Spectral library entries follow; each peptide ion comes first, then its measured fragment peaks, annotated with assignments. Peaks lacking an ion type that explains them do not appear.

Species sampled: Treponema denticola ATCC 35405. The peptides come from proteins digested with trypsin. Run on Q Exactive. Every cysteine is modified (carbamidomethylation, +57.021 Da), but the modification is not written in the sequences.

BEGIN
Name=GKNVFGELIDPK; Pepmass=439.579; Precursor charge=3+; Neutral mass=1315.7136
120.081 70 = imm(F)
129.102 50 = y1-H2O
130.086 16 = y1-NH3
147.113 34 = y1
186.124 18 = b2
226.155 17 = y2-H2O
244.165 100 = y2
342.201 16 = internal-LID
356.218 10 = internal-ELI
359.193 5 = y3
399.235 7 = b4
472.279 5 = y4
585.366 5 = y5
END
Assignment confidence: confident, 99%

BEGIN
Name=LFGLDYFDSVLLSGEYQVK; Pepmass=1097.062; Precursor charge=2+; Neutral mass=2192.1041
120.081 100 = imm(F)
129.102 25 = y1-H2O
136.075 63 = imm(Y)
143.118 16 = internal-GL-CO
147.112 20 = y1
171.113 18 = internal-GL
205.097 14 = internal-FG
233.164 92 = a2
246.181 22 = y2
251.102 19 = internal-DY-CO
261.159 65 = b2
274.102 21 = internal-SGE
279.097 22 = internal-DY
286.139 37 = internal-GLD
292.128 36 = internal-YQ
318.180 99 = b3
350.133 15 = internal-FDS
356.228 17 = y3-H2O
357.213 25 = y3-NH3
374.239 19 = y3
426.164 20 = internal-DYF
433.208 46 = internal-FGLD
437.166 15 = internal-SGEY
537.302 47 = y4
723.365 36 = y6
810.397 63 = y7
923.481 41 = y8
1036.563 44 = y9
1222.667 17 = y11
1337.694 18 = y12
1484.765 17 = y13
END
Assignment confidence: confident, 99%

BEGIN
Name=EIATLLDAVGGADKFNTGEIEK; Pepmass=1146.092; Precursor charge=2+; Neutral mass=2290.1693
129.102 26 = y1-H2O
147.113 20 = y1
155.081 16 = internal-AT-H2O
173.092 17 = internal-AT
215.139 87 = a2
225.123 12 = b2-H2O
243.134 63 = b2
258.144 31 = y2-H2O
276.155 23 = y2
286.175 20 = a3
296.160 29 = b3-H2O
300.155 16 = internal-LDA
314.171 32 = b3
342.202 15 = internal-LLD
389.239 21 = y3
397.208 100 = b4-H2O
399.260 12 = internal-IATL
415.219 50 = b4
443.250 14 = internal-TLLD
510.292 55 = b5-H2O
528.304 22 = b5
575.303 18 = y5
676.350 20 = y6
790.394 29 = y7
937.461 21 = y8
1065.555 23 = y9
1365.663 53 = y13
1464.733 16 = y14
1535.768 15 = y15
1650.796 18 = y16
END
Assignment confidence: confident, 99%